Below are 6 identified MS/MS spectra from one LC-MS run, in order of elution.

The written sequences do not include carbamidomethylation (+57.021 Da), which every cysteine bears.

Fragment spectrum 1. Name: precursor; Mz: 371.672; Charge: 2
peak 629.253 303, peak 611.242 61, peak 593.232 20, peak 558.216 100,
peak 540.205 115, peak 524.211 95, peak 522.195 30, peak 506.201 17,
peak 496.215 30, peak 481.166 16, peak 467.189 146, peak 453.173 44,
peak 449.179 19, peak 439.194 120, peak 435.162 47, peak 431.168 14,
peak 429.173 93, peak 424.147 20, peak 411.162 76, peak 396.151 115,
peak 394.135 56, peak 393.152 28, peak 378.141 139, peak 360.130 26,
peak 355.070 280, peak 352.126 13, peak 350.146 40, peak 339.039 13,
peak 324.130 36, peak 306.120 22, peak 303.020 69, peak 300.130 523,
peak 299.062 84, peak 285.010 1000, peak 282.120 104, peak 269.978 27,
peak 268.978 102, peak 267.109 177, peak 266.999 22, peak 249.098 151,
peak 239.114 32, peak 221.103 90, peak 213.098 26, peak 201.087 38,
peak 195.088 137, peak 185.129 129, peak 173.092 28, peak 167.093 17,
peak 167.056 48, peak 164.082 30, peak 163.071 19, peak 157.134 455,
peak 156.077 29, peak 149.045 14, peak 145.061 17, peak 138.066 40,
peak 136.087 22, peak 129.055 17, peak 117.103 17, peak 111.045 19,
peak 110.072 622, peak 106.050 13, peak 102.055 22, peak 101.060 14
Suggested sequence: LAEEHGS 99%
Identified fragments:
peak 629.253 303 = y6, peak 611.242 61 = y6-H2O, peak 593.232 20 = ?, peak 558.216 100 = y5,
peak 540.205 115 = y5-H2O, peak 524.211 95 = ?, peak 522.195 30 = ?, peak 506.201 17 = ?,
peak 496.215 30 = ?, peak 481.166 16 = ?, peak 467.189 146 = int. AEEH, peak 453.173 44 = int. EEHG,
peak 449.179 19 = ?, peak 439.194 120 = ?, peak 435.162 47 = ?, peak 431.168 14 = ?,
peak 429.173 93 = y4, peak 424.147 20 = ?, peak 411.162 76 = y4-H2O, peak 396.151 115 = int. EEH,
peak 394.135 56 = ?, peak 393.152 28 = ?, peak 378.141 139 = int. EEH-H2O, peak 360.130 26 = ?,
peak 355.070 280 = ?, peak 352.126 13 = ?, peak 350.146 40 = ?, peak 339.039 13 = ?,
peak 324.130 36 = int. EHG, peak 306.120 22 = int. EHG-H2O, peak 303.020 69 = ?, peak 300.130 523 = y3,
peak 299.062 84 = ?, peak 285.010 1000 = ?, peak 282.120 104 = y3-H2O, peak 269.978 27 = ?,
peak 268.978 102 = ?, peak 267.109 177 = int. EH, peak 266.999 22 = ?, peak 249.098 151 = int. EH-H2O,
peak 239.114 32 = int. EH-CO, peak 221.103 90 = ?, peak 213.098 26 = ?, peak 201.087 38 = int. AE,
peak 195.088 137 = int. HG, peak 185.129 129 = b2, peak 173.092 28 = int. AE-CO, peak 167.093 17 = int. HG-CO,
peak 167.056 48 = ?, peak 164.082 30 = ?, peak 163.071 19 = y2, peak 157.134 455 = a2,
peak 156.077 29 = ?, peak 149.045 14 = ?, peak 145.061 17 = y2-H2O, peak 138.066 40 = ?,
peak 136.087 22 = ?, peak 129.055 17 = ?, peak 117.103 17 = ?, peak 111.045 19 = ?,
peak 110.072 622 = imm. H, peak 106.050 13 = y1, peak 102.055 22 = imm. E, peak 101.060 14 = ?

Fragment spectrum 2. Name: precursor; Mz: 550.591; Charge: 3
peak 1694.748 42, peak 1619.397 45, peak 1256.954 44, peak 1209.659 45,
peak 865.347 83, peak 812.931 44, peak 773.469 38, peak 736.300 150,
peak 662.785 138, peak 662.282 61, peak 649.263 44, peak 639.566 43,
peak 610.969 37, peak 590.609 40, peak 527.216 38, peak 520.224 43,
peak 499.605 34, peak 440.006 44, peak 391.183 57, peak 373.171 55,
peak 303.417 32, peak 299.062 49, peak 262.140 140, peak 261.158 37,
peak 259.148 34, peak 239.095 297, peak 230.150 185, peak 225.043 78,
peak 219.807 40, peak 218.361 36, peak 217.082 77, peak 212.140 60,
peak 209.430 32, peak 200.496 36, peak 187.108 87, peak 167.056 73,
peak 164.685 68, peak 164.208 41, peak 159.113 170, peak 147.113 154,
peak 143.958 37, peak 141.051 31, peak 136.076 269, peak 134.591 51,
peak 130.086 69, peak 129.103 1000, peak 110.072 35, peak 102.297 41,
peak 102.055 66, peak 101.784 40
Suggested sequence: TKPPPTYESEEEDK 99%
Identified fragments:
peak 1694.748 42 = ?, peak 1619.397 45 = ?, peak 1256.954 44 = ?, peak 1209.659 45 = ?,
peak 865.347 83 = y7, peak 812.931 44 = ?, peak 773.469 38 = ?, peak 736.300 150 = y6,
peak 662.785 138 = ?, peak 662.282 61 = y11++, peak 649.263 44 = y5, peak 639.566 43 = ?,
peak 610.969 37 = ?, peak 590.609 40 = ?, peak 527.216 38 = ?, peak 520.224 43 = y4,
peak 499.605 34 = ?, peak 440.006 44 = ?, peak 391.183 57 = y3, peak 373.171 55 = y3-H2O,
peak 303.417 32 = ?, peak 299.062 49 = ?, peak 262.140 140 = y2, peak 261.158 37 = b5++,
peak 259.148 34 = ?, peak 239.095 297 = ?, peak 230.150 185 = b2, peak 225.043 78 = ?,
peak 219.807 40 = ?, peak 218.361 36 = ?, peak 217.082 77 = ?, peak 212.140 60 = b2-H2O,
peak 209.430 32 = ?, peak 200.496 36 = ?, peak 187.108 87 = ?, peak 167.056 73 = ?,
peak 164.685 68 = ?, peak 164.208 41 = ?, peak 159.113 170 = ?, peak 147.113 154 = y1,
peak 143.958 37 = ?, peak 141.051 31 = ?, peak 136.076 269 = imm. Y, peak 134.591 51 = ?,
peak 130.086 69 = y1-NH3, peak 129.103 1000 = y1-H2O, peak 110.072 35 = ?, peak 102.297 41 = ?,
peak 102.055 66 = imm. E, peak 101.784 40 = ?

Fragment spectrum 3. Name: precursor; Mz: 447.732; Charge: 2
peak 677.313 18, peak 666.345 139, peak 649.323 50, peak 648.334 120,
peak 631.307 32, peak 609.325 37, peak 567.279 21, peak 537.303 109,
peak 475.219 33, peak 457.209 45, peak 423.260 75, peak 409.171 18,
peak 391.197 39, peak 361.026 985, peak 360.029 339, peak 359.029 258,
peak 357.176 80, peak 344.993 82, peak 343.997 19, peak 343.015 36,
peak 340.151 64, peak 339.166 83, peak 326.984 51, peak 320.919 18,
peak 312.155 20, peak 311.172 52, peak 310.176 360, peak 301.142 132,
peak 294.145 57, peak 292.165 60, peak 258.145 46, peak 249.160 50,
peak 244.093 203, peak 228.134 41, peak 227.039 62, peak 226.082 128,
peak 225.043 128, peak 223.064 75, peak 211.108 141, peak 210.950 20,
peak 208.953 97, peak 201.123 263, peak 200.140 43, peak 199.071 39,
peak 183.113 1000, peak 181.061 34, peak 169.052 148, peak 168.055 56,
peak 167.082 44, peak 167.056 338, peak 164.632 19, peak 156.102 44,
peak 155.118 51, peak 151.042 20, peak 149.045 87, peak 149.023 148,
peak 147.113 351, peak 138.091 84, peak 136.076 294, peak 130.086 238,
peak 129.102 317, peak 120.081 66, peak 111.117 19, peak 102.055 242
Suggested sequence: EVENLYK 99%
Identified fragments:
peak 677.313 18 = ?, peak 666.345 139 = y5, peak 649.323 50 = y5-NH3, peak 648.334 120 = y5-H2O,
peak 631.307 32 = ?, peak 609.325 37 = ?, peak 567.279 21 = b5-H2O, peak 537.303 109 = y4,
peak 475.219 33 = ?, peak 457.209 45 = ?, peak 423.260 75 = y3, peak 409.171 18 = ?,
peak 391.197 39 = int. NLY, peak 361.026 985 = ?, peak 360.029 339 = ?, peak 359.029 258 = ?,
peak 357.176 80 = int. ENL, peak 344.993 82 = ?, peak 343.997 19 = ?, peak 343.015 36 = ?,
peak 340.151 64 = b3-H2O, peak 339.166 83 = int. ENL-H2O, peak 326.984 51 = ?, peak 320.919 18 = ?,
peak 312.155 20 = ?, peak 311.172 52 = ?, peak 310.176 360 = y2, peak 301.142 132 = ?,
peak 294.145 57 = ?, peak 292.165 60 = y2-H2O, peak 258.145 46 = ?, peak 249.160 50 = ?,
peak 244.093 203 = ?, peak 228.134 41 = ?, peak 227.039 62 = ?, peak 226.082 128 = ?,
peak 225.043 128 = ?, peak 223.064 75 = ?, peak 211.108 141 = b2-H2O, peak 210.950 20 = ?,
peak 208.953 97 = ?, peak 201.123 263 = a2, peak 200.140 43 = ?, peak 199.071 39 = ?,
peak 183.113 1000 = ?, peak 181.061 34 = ?, peak 169.052 148 = ?, peak 168.055 56 = ?,
peak 167.082 44 = ?, peak 167.056 338 = ?, peak 164.632 19 = ?, peak 156.102 44 = ?,
peak 155.118 51 = ?, peak 151.042 20 = ?, peak 149.045 87 = ?, peak 149.023 148 = ?,
peak 147.113 351 = y1, peak 138.091 84 = ?, peak 136.076 294 = imm. Y, peak 130.086 238 = y1-NH3,
peak 129.102 317 = y1-H2O, peak 120.081 66 = ?, peak 111.117 19 = ?, peak 102.055 242 = a1

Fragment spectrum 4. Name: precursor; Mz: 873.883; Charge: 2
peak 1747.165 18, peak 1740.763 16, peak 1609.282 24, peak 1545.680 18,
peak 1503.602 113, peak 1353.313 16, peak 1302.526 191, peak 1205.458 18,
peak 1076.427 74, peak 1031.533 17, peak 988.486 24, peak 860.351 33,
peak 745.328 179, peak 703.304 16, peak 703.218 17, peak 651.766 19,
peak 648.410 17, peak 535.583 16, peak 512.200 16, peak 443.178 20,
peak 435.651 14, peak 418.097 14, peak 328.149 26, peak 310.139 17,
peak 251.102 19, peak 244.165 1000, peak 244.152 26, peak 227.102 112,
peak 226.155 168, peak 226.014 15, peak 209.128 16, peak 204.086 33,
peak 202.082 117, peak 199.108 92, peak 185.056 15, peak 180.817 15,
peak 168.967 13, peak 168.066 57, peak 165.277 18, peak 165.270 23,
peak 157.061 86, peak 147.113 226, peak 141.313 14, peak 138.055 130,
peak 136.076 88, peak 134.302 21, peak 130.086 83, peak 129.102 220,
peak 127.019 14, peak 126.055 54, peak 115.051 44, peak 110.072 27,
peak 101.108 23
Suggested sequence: SNPETDDYRYFDPK 90%
Identified fragments:
peak 1747.165 18 = ?, peak 1740.763 16 = ?, peak 1609.282 24 = ?, peak 1545.680 18 = y12,
peak 1503.602 113 = b12, peak 1353.313 16 = ?, peak 1302.526 191 = ?, peak 1205.458 18 = ?,
peak 1076.427 74 = ?, peak 1031.533 17 = ?, peak 988.486 24 = y7, peak 860.351 33 = ?,
peak 745.328 179 = ?, peak 703.304 16 = ?, peak 703.218 17 = ?, peak 651.766 19 = ?,
peak 648.410 17 = ?, peak 535.583 16 = ?, peak 512.200 16 = b5-NH3, peak 443.178 20 = int. PETD,
peak 435.651 14 = ?, peak 418.097 14 = ?, peak 328.149 26 = int. PET, peak 310.139 17 = int. PET-H2O,
peak 251.102 19 = ?, peak 244.165 1000 = y2, peak 244.152 26 = ?, peak 227.102 112 = int. PE,
peak 226.155 168 = y2-H2O, peak 226.014 15 = ?, peak 209.128 16 = ?, peak 204.086 33 = ?,
peak 202.082 117 = b2, peak 199.108 92 = int. PE-CO, peak 185.056 15 = b2-NH3, peak 180.817 15 = ?,
peak 168.967 13 = ?, peak 168.066 57 = ?, peak 165.277 18 = ?, peak 165.270 23 = ?,
peak 157.061 86 = ?, peak 147.113 226 = y1, peak 141.313 14 = ?, peak 138.055 130 = ?,
peak 136.076 88 = imm. Y, peak 134.302 21 = ?, peak 130.086 83 = y1-NH3, peak 129.102 220 = y1-H2O,
peak 127.019 14 = ?, peak 126.055 54 = ?, peak 115.051 44 = ?, peak 110.072 27 = ?,
peak 101.108 23 = imm. K

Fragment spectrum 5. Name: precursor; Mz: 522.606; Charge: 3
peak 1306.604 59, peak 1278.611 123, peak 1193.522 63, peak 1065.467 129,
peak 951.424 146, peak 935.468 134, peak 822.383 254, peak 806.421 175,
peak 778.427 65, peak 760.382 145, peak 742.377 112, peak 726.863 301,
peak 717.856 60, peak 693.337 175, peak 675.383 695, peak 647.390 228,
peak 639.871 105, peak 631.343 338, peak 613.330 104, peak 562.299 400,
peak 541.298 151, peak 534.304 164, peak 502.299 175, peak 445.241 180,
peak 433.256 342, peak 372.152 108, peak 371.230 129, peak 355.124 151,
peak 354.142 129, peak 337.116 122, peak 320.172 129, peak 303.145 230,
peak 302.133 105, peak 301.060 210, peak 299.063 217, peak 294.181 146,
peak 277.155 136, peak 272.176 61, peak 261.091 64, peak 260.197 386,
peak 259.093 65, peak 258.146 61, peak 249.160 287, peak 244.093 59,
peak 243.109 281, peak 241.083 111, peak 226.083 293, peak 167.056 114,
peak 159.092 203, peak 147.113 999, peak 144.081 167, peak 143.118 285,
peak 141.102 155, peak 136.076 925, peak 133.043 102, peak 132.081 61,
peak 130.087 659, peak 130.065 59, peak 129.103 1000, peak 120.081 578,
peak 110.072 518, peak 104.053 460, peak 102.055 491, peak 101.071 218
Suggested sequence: IYRLEMEENQLK 99%
Identified fragments:
peak 1306.604 59 = b10, peak 1278.611 123 = a10, peak 1193.522 63 = ?, peak 1065.467 129 = ?,
peak 951.424 146 = ?, peak 935.468 134 = b7, peak 822.383 254 = ?, peak 806.421 175 = b6,
peak 778.427 65 = a6, peak 760.382 145 = y6, peak 742.377 112 = y6-H2O, peak 726.863 301 = y11++,
peak 717.856 60 = y11-H2O++, peak 693.337 175 = ?, peak 675.383 695 = b5, peak 647.390 228 = a5,
peak 639.871 105 = ?, peak 631.343 338 = y5, peak 613.330 104 = y5-H2O, peak 562.299 400 = int. YRLE,
peak 541.298 151 = ?, peak 534.304 164 = ?, peak 502.299 175 = y4, peak 445.241 180 = ?,
peak 433.256 342 = b3, peak 372.152 108 = int. ENQ, peak 371.230 129 = y3-NH3, peak 355.124 151 = ?,
peak 354.142 129 = int. ENQ-H2O, peak 337.116 122 = ?, peak 320.172 129 = int. YR, peak 303.145 230 = ?,
peak 302.133 105 = ?, peak 301.060 210 = ?, peak 299.063 217 = ?, peak 294.181 146 = ?,
peak 277.155 136 = b2, peak 272.176 61 = ?, peak 261.091 64 = int. EM, peak 260.197 386 = y2,
peak 259.093 65 = int. EE, peak 258.146 61 = ?, peak 249.160 287 = a2, peak 244.093 59 = int. EN,
peak 243.109 281 = int. NQ, peak 241.083 111 = int. EE-H2O, peak 226.083 293 = int. EN-H2O, peak 167.056 114 = ?,
peak 159.092 203 = ?, peak 147.113 999 = y1, peak 144.081 167 = ?, peak 143.118 285 = ?,
peak 141.102 155 = ?, peak 136.076 925 = imm. Y, peak 133.043 102 = ?, peak 132.081 61 = ?,
peak 130.087 659 = y1-NH3, peak 130.065 59 = ?, peak 129.103 1000 = y1-H2O, peak 120.081 578 = ?,
peak 110.072 518 = ?, peak 104.053 460 = imm. M, peak 102.055 491 = imm. E, peak 101.071 218 = imm. Q

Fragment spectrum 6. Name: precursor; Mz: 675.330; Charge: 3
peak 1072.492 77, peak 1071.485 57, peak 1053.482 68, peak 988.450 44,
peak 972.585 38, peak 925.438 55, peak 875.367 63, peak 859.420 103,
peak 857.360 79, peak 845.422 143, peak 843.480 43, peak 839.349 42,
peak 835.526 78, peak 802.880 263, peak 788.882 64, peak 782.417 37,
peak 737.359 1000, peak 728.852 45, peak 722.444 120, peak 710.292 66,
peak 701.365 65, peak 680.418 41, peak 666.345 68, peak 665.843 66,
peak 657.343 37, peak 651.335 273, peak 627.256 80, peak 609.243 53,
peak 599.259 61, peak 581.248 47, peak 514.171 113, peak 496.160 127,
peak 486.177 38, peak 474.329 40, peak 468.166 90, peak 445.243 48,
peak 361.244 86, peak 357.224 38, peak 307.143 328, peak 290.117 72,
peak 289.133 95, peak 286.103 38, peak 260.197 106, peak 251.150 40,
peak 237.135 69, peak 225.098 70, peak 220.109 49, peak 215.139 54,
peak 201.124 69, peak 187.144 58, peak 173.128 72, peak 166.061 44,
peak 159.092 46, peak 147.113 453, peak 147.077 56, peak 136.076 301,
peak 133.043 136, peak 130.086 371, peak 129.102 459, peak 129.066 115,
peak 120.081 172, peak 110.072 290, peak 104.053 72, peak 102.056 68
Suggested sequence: LSRALRYYYDGDMICK 90%
Identified fragments:
peak 1072.492 77 = ?, peak 1071.485 57 = ?, peak 1053.482 68 = ?, peak 988.450 44 = ?,
peak 972.585 38 = ?, peak 925.438 55 = ?, peak 875.367 63 = ?, peak 859.420 103 = b14++,
peak 857.360 79 = ?, peak 845.422 143 = ?, peak 843.480 43 = b7-NH3, peak 839.349 42 = ?,
peak 835.526 78 = ?, peak 802.880 263 = b13++, peak 788.882 64 = ?, peak 782.417 37 = ?,
peak 737.359 1000 = b12++, peak 728.852 45 = b12-NH3++, peak 722.444 120 = ?, peak 710.292 66 = ?,
peak 701.365 65 = ?, peak 680.418 41 = b6-NH3, peak 666.345 68 = ?, peak 665.843 66 = ?,
peak 657.343 37 = ?, peak 651.335 273 = b10++, peak 627.256 80 = ?, peak 609.243 53 = ?,
peak 599.259 61 = ?, peak 581.248 47 = ?, peak 514.171 113 = ?, peak 496.160 127 = ?,
peak 486.177 38 = ?, peak 474.329 40 = ?, peak 468.166 90 = ?, peak 445.243 48 = ?,
peak 361.244 86 = ?, peak 357.224 38 = b3, peak 307.143 328 = y2, peak 290.117 72 = y2-NH3,
peak 289.133 95 = y2-H2O, peak 286.103 38 = ?, peak 260.197 106 = ?, peak 251.150 40 = ?,
peak 237.135 69 = ?, peak 225.098 70 = ?, peak 220.109 49 = ?, peak 215.139 54 = ?,
peak 201.124 69 = b2, peak 187.144 58 = ?, peak 173.128 72 = a2, peak 166.061 44 = ?,
peak 159.092 46 = ?, peak 147.113 453 = y1, peak 147.077 56 = ?, peak 136.076 301 = imm. Y,
peak 133.043 136 = imm. C(cam), peak 130.086 371 = y1-NH3, peak 129.102 459 = y1-H2O, peak 129.066 115 = ?,
peak 120.081 172 = ?, peak 110.072 290 = ?, peak 104.053 72 = imm. M, peak 102.056 68 = ?
Probable co-eluting peptide: ECSHITFLTIK [z=2] - 260.197 (y2); 361.244 (y3); 474.329 (y4); 514.171 (b4); 627.256 (b5); 722.444 (y6); 835.526 (y7); 875.367 (b7); 972.585 (y8); 988.450 (b8)

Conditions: Sample from Mus musculus. Sample details: fraction: SAX fraction pH 3. Cleaved with trypsin. Spectra were acquired by HCD fragmentation.